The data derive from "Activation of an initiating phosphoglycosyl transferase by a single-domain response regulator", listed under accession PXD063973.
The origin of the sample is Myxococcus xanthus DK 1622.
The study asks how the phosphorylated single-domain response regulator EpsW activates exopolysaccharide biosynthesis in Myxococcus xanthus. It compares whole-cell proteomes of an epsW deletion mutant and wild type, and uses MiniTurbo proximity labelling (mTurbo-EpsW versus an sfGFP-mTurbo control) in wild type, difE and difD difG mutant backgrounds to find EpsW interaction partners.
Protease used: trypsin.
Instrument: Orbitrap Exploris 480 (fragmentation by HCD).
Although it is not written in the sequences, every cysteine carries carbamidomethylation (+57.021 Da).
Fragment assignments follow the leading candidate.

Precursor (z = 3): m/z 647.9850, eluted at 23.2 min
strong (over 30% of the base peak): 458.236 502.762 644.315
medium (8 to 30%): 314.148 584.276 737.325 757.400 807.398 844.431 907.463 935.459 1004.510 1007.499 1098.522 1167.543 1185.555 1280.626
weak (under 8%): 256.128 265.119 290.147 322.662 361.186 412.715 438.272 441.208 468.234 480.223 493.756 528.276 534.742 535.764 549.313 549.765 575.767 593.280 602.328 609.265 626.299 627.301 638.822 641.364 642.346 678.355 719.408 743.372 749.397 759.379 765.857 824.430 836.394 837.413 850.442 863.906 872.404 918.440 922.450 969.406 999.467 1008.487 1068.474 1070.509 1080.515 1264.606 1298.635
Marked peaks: 458.236 is y4; 644.315 is y5; 935.459 is b8; 1167.543 is b10-H2O; 844.431 is y7; 757.400 is y6; 1280.626 is b11-H2O; 314.148 is y5-NH3++; 807.398 is b7; 1185.555 is b10; 1098.522 is b9; 1007.499 is y8; 584.276 is b10-H2O++; 322.662 is y5++; 441.208 is y4-NH3; 361.186 is y3; 1298.635 is b11; 468.234 is b8++; 678.355 is b6; 593.280 is b10++; 872.404 is y14++; 626.299 is y5-H2O; 1080.515 is b9-H2O; 549.313 is b5; 863.906 is y14-NH3++; 918.440 is b8-NH3; 765.857 is y12++; 549.765 is b9++; 480.223 is int. VNHE; 290.147 is y2; 1264.606 is y10
Top hit: VVVNHEEQYSIWPADR (0.99)
Modifications: none
Molecular formula: C87H128N24O27
Theoretical neutral mass: 1940.9381 Da
Mass error: -2.5 ppm
Matched intensity: 71%
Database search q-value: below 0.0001
Taxon: Myxococcus xanthus
Order not shown by the fragments: V3-N4, D15-R16
Likely interfering peptide: EYPGTFQLDAR (2+), giving 602.328 is y5; 749.397 is y6; 850.442 is y7; 907.463 is y8; 1004.510 is y9